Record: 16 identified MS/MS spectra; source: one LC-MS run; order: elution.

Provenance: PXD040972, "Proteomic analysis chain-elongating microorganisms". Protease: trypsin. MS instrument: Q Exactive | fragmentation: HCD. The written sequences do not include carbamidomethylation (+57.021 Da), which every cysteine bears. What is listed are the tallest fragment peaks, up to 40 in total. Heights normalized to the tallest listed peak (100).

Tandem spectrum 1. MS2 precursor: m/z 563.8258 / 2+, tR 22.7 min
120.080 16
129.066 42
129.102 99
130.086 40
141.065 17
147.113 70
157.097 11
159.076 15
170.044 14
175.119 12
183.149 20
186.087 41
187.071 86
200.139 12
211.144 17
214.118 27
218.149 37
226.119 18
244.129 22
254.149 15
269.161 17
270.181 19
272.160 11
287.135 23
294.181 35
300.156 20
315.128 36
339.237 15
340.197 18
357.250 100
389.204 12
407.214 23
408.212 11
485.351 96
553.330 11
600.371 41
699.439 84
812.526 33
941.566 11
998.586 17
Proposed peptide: GAGEIVN[Deamidated]KPIK (0.99)
Error: -2.1 ppm
Fragment ions:
b2+ 129.07
y1-H2O+ 129.10
y1-NH3+ 130.09
y1+ 147.11
internal-GE-CO 159.08
internal-PI-CO 183.15
b3+ 186.09
internal-GE 187.07
internal-PI 211.14
internal-N[Deamidated]K 244.13
a4+ 287.14
internal-GEI 300.16
b4+ 315.13
y3-H2O+ 339.24
y3+ 357.25
y5+ 600.37
y6+ 699.44
y7+ 812.53
y8+ 941.57
y9+ 998.59

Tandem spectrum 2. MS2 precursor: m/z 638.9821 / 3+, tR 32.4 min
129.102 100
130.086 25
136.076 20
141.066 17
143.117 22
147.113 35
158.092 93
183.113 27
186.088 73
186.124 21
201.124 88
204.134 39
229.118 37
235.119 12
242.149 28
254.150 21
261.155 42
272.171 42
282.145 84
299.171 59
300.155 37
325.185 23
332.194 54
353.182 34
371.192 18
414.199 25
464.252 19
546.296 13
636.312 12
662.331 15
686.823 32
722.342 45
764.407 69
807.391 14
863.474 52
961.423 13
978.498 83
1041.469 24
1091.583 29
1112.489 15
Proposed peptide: EVAAVAGGGGGGRPDMAQAGGK selected as M+2 (0.90)
Fragment ions:
y1-H2O+ 129.10
y1-NH3+ 130.09
y1+ 147.11
internal-AGG 186.09
y2-H2O+ 186.12
a2+ 201.12
y2+ 204.13
b2+ 229.12
internal-VAA 242.15
y3+ 261.16
b3-H2O+ 282.15
internal-AVAG 299.17
b3+ 300.16
y4+ 332.19
b4-H2O+ 353.18
b4+ 371.19
y7+ 662.33
y16++ 686.82
y17++ 722.34
y19++ 807.39

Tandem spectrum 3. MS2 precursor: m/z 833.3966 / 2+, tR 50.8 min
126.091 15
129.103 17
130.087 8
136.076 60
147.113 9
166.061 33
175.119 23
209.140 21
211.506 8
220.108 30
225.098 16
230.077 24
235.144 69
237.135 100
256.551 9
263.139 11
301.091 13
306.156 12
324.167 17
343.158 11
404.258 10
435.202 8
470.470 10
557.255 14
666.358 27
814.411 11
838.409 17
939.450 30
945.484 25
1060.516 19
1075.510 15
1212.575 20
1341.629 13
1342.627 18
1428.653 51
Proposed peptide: VHSECLTGDTFGSVR selected as M+1 (0.90)
Fragment ions:
y1+ 175.12
a2+ 209.14
internal-HS 225.10
b2+ 237.14
b3-H2O+ 306.16
b3+ 324.17
b4-H2O+ 435.20
y6+ 666.36
y8+ 838.41
y9+ 939.45
y11+ 1212.58
y12+ 1341.63
y12+ isotope 1342.63
y13+ 1428.65

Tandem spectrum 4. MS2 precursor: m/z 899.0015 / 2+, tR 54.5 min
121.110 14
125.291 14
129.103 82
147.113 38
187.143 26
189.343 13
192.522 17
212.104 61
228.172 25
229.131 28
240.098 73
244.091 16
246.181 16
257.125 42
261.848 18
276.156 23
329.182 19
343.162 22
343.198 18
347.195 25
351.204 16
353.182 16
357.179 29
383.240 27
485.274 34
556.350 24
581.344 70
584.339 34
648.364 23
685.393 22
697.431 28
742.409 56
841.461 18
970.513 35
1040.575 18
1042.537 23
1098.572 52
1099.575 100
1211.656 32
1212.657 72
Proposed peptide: VKDAGIIGAGGAGFPTHVK selected as M+2 (0.99)
Fragment ions:
y1-H2O+ 129.10
y1+ 147.11
b2+ 228.17
internal-DAG 244.09
y2+ 246.18
internal-AGGA 257.13
b3+ 343.20
internal-DAGI 357.18
y3+ 383.24
a6+ 556.35
y5+ 581.34
b6+ 584.34
b7+ 697.43
y10+ 970.51
y12+ 1098.57
y12+ isotope 1099.58
y13+ 1211.66
y13+ isotope 1212.66

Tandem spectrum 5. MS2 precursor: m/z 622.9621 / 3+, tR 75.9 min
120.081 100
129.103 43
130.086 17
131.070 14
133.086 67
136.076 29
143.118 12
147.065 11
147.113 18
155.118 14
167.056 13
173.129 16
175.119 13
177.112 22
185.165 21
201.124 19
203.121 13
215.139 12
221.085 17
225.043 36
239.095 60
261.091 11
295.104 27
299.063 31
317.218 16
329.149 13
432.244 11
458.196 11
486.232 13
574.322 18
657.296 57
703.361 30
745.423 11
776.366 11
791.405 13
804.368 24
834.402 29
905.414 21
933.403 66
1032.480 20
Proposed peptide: RAEENGFEVMEAADAVK selected as M+1 (0.99)
Fragment ions:
imm. F 120.08
y1-H2O+ 129.10
y1-NH3+ 130.09
y1+ 147.11
internal-ME 261.09
y3+ 317.22
b6++ 329.15
y4+ 432.24
b8-H2O++ 458.20
b4+ 486.23
y6+ 574.32
b6+ 657.30
y7+ 703.36
a7+ 776.37
b7+ 804.37
y8+ 834.40
a8+ 905.41
b8+ 933.40
b9+ 1032.48

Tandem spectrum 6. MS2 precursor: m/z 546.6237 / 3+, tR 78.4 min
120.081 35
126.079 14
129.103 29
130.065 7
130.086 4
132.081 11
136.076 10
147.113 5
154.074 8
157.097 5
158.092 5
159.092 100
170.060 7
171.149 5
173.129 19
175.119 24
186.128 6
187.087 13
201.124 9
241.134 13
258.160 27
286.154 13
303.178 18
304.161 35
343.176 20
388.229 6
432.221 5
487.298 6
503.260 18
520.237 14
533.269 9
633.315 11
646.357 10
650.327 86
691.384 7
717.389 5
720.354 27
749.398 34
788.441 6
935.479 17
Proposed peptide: KFDAAIASISITDER selected as M+1 (0.99)
Fragment ions:
imm. F 120.08
y1-NH3+ 158.09
y1+ 175.12
b2-H2O+ 258.16
y2-H2O+ 286.15
y2+ 304.16
y4+ 520.24
b5+ 533.27
y5+ 633.32
b6+ 646.36
b7+ 717.39
y6+ 720.35

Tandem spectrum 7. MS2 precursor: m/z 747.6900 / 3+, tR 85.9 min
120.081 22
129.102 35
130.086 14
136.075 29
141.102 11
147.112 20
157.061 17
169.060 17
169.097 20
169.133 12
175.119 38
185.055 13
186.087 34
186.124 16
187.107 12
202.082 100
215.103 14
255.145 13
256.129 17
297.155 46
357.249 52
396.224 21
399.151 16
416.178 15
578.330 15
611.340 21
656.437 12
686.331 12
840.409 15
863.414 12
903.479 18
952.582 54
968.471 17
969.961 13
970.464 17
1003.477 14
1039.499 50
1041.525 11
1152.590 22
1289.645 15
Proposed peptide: SNVDVAN[Deamidated]YSHIAQNDLWHR selected as M+1 (0.85); alternatively another sequence or form (0.15)
Fragment ions:
imm. Y 136.08
y1+ 175.12
b2-NH3+ 185.06
internal-VD-CO 187.11
b2+ 202.08
internal-VD 215.10
b4-NH3+ 399.15
b4+ 416.18
y4+ 611.34
y6+ 840.41
y14++ 863.41
y7+ 968.47
y16++ 970.46
y8+ 1039.50
y9+ 1152.59
y10+ 1289.65

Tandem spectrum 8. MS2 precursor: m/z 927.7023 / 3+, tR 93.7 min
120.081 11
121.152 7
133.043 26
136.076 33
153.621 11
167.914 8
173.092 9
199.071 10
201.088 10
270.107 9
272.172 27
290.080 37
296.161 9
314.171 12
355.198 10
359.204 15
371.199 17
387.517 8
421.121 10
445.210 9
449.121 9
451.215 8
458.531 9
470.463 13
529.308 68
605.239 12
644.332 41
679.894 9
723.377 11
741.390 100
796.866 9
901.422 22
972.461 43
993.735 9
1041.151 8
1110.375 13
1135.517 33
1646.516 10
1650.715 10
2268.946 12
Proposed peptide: EAIMCCQCGVCEM[Oxidation]YACPN[Deamidated]GLSPR selected as M+1 (0.90)
Fragment ions:
imm. C(cam) 133.04
imm. Y 136.08
a2+ 173.09
b2+ 201.09
internal-PN[Deamidated]G 270.11
y2+ 272.17
internal-CE 290.08
b3-H2O+ 296.16
b3+ 314.17
internal-GLSP 355.20
y3+ 359.20
y7++ 371.20
b4+ 445.21
y8++ 451.22
y5+ 529.31
b5+ 605.24
y6+ 644.33
y7-H2O+ 723.38
y7+ 741.39
y8+ 901.42
y9+ 972.46
b9+ 1110.38
y10+ 1135.52

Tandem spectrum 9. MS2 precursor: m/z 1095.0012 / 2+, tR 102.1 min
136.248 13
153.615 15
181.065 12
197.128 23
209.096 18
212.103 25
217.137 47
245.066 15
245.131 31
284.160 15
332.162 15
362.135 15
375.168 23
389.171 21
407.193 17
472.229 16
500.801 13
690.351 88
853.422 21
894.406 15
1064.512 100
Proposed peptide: MLSSDVSAAFDPNYPSVMEK selected as M+1 (0.90)
Fragment ions:
internal-PN 212.10
a2+ 217.14
b2+ 245.13
internal-PSV 284.16
b3+ 332.16
internal-PNY 375.17
y3+ 407.19
y6+ 690.35
y7+ 853.42
y9+ 1064.51

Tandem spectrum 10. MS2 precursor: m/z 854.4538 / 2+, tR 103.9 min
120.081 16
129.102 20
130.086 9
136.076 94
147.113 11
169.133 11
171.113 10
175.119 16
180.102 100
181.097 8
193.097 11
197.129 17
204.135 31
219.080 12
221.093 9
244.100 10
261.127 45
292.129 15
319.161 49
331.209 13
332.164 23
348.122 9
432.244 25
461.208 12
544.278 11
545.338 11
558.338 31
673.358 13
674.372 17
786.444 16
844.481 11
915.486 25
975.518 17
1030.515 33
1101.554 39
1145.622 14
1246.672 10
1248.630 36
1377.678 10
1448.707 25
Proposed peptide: LGYQTGLMAVEIIN[Deamidated]GK (0.99)
Error: +1.0 ppm
Fragment ions:
y1-H2O+ 129.10
y1-NH3+ 130.09
imm. Y 136.08
y1+ 147.11
b2+ 171.11
y2+ 204.14
y3+ 319.16
y4+ 432.24
y6+ 674.37
y8+ 844.48
y9+ 975.52
y11+ 1145.62
y12+ 1246.67

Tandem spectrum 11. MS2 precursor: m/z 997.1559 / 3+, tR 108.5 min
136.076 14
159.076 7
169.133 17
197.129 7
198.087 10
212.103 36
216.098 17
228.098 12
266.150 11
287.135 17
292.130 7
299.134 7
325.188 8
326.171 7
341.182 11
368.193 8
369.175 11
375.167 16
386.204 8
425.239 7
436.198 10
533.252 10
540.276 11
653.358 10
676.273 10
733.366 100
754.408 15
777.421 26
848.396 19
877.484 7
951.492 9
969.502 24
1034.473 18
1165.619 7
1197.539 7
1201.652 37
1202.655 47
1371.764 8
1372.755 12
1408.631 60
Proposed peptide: SGAPGGLLTSQPVSASAVPNYWDPTVTCR selected as M+1 (0.90)
Fragment ions:
imm. Y 136.08
internal-SA 159.08
internal-PV-CO 169.13
internal-PV 197.13
b3-H2O+ 198.09
internal-PN 212.10
b3+ 216.10
internal-QPV 325.19
internal-PNY 375.17
y3+ 436.20
b7+ 540.28
b8+ 653.36
internal-PNYWD 676.27
y6+ 733.37
b9+ 754.41
y7+ 848.40
b11-H2O+ 951.49
b11+ 969.50
y8+ 1034.47
b13+ 1165.62
y9+ 1197.54
y11+ 1408.63

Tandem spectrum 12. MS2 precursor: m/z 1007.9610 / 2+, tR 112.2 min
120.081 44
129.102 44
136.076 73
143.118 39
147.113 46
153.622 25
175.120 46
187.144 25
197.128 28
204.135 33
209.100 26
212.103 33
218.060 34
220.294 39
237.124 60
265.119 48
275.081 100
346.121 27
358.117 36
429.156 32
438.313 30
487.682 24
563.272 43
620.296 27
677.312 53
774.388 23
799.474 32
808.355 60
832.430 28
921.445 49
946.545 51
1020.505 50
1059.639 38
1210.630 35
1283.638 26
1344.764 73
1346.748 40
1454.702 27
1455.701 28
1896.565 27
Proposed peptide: CGGATLGDYVVIMGGPMMGK selected as M+1 (0.90)
Fragment ions:
y1-H2O+ 129.10
imm. Y 136.08
y1+ 147.11
y2+ 204.14
internal-GGP 212.10
b2+ 218.06
b3+ 275.08
b4+ 346.12
b5-H2O+ 429.16
y5+ 563.27
y6+ 620.30
y7+ 677.31
y8+ 808.36
y9+ 921.45
y10+ 1020.51
y14+ 1454.70
y14+ isotope 1455.70

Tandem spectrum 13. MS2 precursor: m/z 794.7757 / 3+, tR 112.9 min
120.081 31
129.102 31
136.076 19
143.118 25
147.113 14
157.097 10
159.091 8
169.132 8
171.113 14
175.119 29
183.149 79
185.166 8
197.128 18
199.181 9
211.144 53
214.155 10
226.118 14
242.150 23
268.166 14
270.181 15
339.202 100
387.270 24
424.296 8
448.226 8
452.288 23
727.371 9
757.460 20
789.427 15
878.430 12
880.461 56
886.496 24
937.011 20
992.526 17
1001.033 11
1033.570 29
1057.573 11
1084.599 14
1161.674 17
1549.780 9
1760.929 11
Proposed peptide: AVPLQLPIGSEDKFEGVVDLVR selected as M+1 (0.99)
Fragment ions:
imm. F 120.08
internal-GV-CO 129.10
a2+ 143.12
internal-GV 157.10
internal-VP-CO 169.13
b2+ 171.11
y1+ 175.12
internal-PL-CO 183.15
internal-VP 197.13
internal-PL 211.14
internal-LQ-CO 214.16
internal-LQ 242.15
b3+ 268.17
internal-PLQ 339.20
y3+ 387.27
internal-PLQL 452.29
y7+ 757.46
y16++ 880.46
y8+ 886.50
y17++ 937.01
y18-NH3++ 992.53
y18++ 1001.03
y9+ 1033.57
y19++ 1057.57
y10+ 1161.67
y14+ 1549.78

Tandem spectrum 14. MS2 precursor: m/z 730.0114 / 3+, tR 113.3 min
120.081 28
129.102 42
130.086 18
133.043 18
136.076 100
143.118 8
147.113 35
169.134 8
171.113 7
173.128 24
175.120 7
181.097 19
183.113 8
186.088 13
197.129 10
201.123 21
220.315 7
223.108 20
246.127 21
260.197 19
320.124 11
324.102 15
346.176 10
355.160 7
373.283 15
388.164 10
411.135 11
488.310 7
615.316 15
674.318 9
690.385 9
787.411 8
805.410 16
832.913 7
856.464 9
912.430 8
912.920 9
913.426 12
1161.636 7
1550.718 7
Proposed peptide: ISYCLNCDDLKDAMDLLK selected as M+1 (0.99)
Fragment ions:
y1-H2O+ 129.10
y1-NH3+ 130.09
imm. C(cam) 133.04
imm. Y 136.08
y1+ 147.11
a2+ 173.13
b2-H2O+ 183.11
b2+ 201.12
y2+ 260.20
internal-YC 324.10
b3-H2O+ 346.18
y3+ 373.28
internal-CLN 388.16
internal-SYC 411.14
y4+ 488.31
y6+ 690.39
y7-H2O+ 787.41
y7+ 805.41
y15++ 912.43
y10+ 1161.64
y13+ 1550.72

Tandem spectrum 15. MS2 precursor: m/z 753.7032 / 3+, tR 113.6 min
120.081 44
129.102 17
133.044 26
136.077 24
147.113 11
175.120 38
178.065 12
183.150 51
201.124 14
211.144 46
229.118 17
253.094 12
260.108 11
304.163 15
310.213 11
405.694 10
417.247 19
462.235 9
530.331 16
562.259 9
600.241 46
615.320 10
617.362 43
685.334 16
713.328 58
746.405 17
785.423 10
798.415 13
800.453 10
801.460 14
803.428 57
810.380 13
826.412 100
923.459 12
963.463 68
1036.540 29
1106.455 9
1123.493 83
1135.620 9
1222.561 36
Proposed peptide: AFEHDIIPIVCCGESLLER selected as M+1 (0.99)
Fragment ions:
imm. F 120.08
imm. C(cam) 133.04
y1+ 175.12
internal-IP-CO 183.15
internal-SL 201.12
internal-IP 211.14
internal-DI 229.12
internal-HD 253.09
internal-VC 260.11
y2+ 304.16
internal-PIV 310.21
y3+ 417.25
b8++ 462.24
y4+ 530.33
b5+ 600.24
y5+ 617.36
a6+ 685.33
b6+ 713.33
y6+ 746.41
y7-H2O+ 785.42
a7+ 798.42
y7+ 803.43
b7+ 826.41
b8+ 923.46
y8+ 963.46
b9+ 1036.54
y9-NH3+ 1106.46
y9+ 1123.49
b10+ 1135.62
y10+ 1222.56

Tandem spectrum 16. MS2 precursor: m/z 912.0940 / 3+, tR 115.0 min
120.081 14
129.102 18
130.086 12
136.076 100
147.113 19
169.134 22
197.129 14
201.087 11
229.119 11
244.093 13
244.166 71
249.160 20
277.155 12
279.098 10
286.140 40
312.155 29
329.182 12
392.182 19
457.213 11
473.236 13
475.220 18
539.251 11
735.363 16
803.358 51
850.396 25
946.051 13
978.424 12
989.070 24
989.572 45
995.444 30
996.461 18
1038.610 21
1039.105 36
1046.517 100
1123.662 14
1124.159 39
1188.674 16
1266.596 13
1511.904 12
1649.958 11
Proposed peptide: LYDFINDNPM[Oxidation]VEGYPVDYVNDPK selected as M+1 (0.90)
Fragment ions:
imm. F 120.08
y1-H2O+ 129.10
y1-NH3+ 130.09
imm. Y 136.08
y1+ 147.11
internal-PV-CO 169.13
internal-PV 197.13
internal-VE 229.12
y2+ 244.17
a2+ 249.16
b2+ 277.16
internal-YD 279.10
internal-VEG 286.14
internal-PVD 312.16
b3+ 392.18
y4+ 473.24
internal-YPVD 475.22
b4+ 539.25
y6+ 735.36
y7+ 850.40
b8-NH3+ 978.42
b8+ 995.44
y9+ 1046.52
y11+ 1266.60